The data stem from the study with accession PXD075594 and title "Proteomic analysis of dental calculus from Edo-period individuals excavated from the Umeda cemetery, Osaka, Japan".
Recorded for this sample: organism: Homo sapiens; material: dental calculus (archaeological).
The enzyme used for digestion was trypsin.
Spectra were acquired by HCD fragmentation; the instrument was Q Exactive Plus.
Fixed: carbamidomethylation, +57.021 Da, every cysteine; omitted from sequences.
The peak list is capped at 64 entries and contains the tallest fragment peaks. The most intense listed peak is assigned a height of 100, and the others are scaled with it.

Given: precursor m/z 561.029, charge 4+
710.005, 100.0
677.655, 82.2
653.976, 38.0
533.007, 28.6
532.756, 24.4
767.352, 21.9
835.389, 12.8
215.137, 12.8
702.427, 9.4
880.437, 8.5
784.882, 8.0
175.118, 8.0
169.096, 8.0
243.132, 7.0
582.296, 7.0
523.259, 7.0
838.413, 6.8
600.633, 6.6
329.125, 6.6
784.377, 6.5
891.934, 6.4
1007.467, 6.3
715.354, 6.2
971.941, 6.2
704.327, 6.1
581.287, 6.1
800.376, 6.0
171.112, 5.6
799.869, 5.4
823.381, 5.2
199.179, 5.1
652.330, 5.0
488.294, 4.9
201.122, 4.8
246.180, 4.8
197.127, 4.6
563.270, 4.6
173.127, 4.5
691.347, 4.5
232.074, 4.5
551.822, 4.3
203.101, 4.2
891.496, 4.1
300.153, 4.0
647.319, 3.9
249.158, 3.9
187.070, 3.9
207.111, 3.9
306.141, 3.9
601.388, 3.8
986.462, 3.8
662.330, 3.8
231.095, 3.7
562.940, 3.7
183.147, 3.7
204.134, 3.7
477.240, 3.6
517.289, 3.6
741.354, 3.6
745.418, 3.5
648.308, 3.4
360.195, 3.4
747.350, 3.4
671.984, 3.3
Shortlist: {"IPACIAGERRYGTCIYQGR": "70%"}
Precursor neutral mass: 2240.087 Da
Assignments: 169.096 [PA internal] | 175.118 [y1] | 183.147 [a2] | 187.070 [GE internal] | 232.074 [AC internal] | 329.125 [PAC internal] | 360.195 [y3] | 477.240 [y11 3+] | 523.259 [y4] | 532.756 [y18 4+] | 533.007 [y18 4+ isotope] | 562.940 [y14 3+] | 563.270 [y14 3+ isotope] | 600.633 [y15 3+] | 653.976 [y16 3+] | 677.655 [y17 3+] | 710.005 [y18 3+] | 715.354 [y11 2+] | 799.869 [y13-NH3 2+] | 800.376 [y13-NH3 2+ isotope] | 835.389 [y14-NH3 2+] | 891.934 [y15-NH3 2+] | 971.941 [y16-NH3 2+] | 1007.467 [y17-NH3 2+]